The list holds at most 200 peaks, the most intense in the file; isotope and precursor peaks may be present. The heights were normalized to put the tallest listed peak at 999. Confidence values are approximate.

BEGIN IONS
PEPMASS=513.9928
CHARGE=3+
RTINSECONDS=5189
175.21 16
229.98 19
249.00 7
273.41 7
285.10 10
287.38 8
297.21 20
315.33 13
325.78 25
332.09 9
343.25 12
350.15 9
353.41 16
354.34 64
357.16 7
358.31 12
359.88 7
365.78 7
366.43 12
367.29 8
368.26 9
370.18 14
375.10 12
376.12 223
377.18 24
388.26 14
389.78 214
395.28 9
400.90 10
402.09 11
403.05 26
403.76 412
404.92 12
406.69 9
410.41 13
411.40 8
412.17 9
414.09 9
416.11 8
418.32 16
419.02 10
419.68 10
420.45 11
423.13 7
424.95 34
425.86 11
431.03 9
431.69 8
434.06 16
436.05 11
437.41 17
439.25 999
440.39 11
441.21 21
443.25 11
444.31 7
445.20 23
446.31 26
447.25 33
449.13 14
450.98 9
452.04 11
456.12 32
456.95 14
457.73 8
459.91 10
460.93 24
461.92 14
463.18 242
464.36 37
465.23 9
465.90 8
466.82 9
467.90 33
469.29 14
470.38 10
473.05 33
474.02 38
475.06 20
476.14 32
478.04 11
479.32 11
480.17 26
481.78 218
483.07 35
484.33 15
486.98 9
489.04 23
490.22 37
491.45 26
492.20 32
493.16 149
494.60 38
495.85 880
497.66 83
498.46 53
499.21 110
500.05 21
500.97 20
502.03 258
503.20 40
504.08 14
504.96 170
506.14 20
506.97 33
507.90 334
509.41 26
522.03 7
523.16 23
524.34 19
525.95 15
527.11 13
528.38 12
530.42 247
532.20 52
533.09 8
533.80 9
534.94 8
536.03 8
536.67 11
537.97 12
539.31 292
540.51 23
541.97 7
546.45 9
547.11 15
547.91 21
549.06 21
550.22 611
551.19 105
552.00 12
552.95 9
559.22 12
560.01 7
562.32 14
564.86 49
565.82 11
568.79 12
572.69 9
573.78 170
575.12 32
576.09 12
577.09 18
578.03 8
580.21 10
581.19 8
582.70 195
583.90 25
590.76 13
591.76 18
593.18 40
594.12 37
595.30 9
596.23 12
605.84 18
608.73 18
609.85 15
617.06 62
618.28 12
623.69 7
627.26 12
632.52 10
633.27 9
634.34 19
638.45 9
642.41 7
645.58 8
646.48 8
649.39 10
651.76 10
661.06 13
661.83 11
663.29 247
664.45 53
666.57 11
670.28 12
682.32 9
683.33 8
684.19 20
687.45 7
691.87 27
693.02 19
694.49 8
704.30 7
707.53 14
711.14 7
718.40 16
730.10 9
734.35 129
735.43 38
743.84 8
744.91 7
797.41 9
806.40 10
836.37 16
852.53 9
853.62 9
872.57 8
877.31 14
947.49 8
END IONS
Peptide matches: {"(tmt)-LLHGGVAISSK(tmt)": "99%"}
Modifications: a TMT 6/10/11-plex tag on the N-terminus and a TMT 6/10/11-plex tag on K11
Molecular formula: C64[13C]8H124N16[15N]2O18
Theoretical neutral mass: 1538.9550 Da
Precursor error: +1.0 ppm
Bond coverage: 5 of 10
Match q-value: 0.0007
Species: Mus musculus
Order not fixed by the main ion series: L1-V6
Peak identities:
mz,ion
376.12,y1
377.18,y1 iso1
403.76,b6²⁺
439.25,b7²⁺
445.20,y2-H2O
463.18,y2
464.36,y2 iso1
495.85,b8²⁺
507.90,precursor-H2O³⁺
530.42,b9-H2O²⁺
532.20,y3-H2O
533.09,y3-H2O iso1
539.31,b9²⁺
550.22,y3
551.19,y3 iso1
573.78,b10-H2O²⁺
582.70,b10²⁺
663.29,y4
664.45,y4 iso1
734.35,y5
735.43,y5 iso1

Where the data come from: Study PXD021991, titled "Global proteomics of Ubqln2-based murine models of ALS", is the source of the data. Species in the dataset: Homo sapiens and Mus musculus. Conditions of this sample: material: hippocampus; tmt channels: Ubqln2 knockout and wild type littermates mixed; method: TMT10-plex SPS-MS3, Orbitrap Fusion; fraction: 7. Digested with trypsin. Fragmentation was carried out by CID. The fragment scans are low resolution (about ±0.5 m/z).